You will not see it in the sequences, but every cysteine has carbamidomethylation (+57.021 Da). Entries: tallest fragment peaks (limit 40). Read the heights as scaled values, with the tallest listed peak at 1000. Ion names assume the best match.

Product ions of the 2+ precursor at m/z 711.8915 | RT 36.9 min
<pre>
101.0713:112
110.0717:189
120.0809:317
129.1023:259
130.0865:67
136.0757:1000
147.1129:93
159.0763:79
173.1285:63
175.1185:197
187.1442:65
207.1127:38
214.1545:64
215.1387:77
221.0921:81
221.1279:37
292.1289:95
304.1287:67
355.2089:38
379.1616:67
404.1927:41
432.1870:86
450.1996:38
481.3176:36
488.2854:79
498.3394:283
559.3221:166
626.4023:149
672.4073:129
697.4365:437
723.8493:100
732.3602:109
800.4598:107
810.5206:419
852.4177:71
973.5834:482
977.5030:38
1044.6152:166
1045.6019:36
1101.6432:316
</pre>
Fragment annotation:
m/z 136.08: imm Y
m/z 973.58: y8
m/z 697.44: y6
m/z 810.52: y7
m/z 1101.64: y10
m/z 498.34: y4
m/z 175.12: y1
m/z 1044.62: y9
m/z 626.40: y5
m/z 101.07: imm Q
m/z 292.13: YGA internal
m/z 432.19: b5-H2O
m/z 221.09: GY internal
m/z 159.08: b2
m/z 304.13: b3-H2O
m/z 379.16: b4
m/z 450.20: b5
m/z 481.32: y4-NH3
Call: TGYGAYLAQPLLR
Conf.: very strong
Elemental formula: C66H103N17O18 | Mass error: +1.2 ppm | Matched intensity: 65% | Source protein: Proteasome subunit beta type-4 (PSMB4, P28070) | Location: 184-196 | Organism: Homo sapiens | Precursor neutral mass: 1421.768 Da | Stretches of unproven order: T1-G2, P10-L12

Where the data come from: Source organism: Homo sapiens. The sample: run type: fraction series; strain: Hep3B; material: cells; health: hepatocellular carcinoma; method: Q Exactive, data-dependent LC-MS/MS; fraction: fraction 12. Fragmentation type: HCD.